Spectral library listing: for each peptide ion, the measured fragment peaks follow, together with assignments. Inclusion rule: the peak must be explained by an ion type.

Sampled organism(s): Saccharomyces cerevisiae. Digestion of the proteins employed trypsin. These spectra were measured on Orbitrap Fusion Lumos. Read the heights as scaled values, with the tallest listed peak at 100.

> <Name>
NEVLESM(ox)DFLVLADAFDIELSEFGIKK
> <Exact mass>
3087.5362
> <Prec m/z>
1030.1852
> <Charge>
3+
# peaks
(185.165,10) internal-VL-CO | (213.160,10) internal-VL | (216.098,34) a2 | (226.082,21) b2-H2O | (244.093,100) b2 | (275.208,9) y2 |
(326.135,10) b3-NH3 | (343.161,89) b3 | (350.101,12) internal-SM(ox)D | (376.186,9) internal-DFL | (445.313,12) y4 | (456.245,10) b4 |
(592.382,18) y5 | (721.425,9) y6 | (808.457,24) y7 | (921.542,19) y8 | (1050.588,27) y9 | (1163.669,20) y10 |
(1278.696,21) y11 | (1425.764,17) y12 | (1426.766,17) y12 13C | (1496.802,14) y13 | (1497.804,17) y13 13C | (1611.829,24) y14 |
(1612.830,26) y14 13C | (1682.865,26) y15 | (1683.868,32) y15 13C | (1795.949,25) y16 | (1796.952,34) y16 13C | (1895.019,9) y17 |
(1896.020,15) y17 13C
//
Estimated confidence: 0.99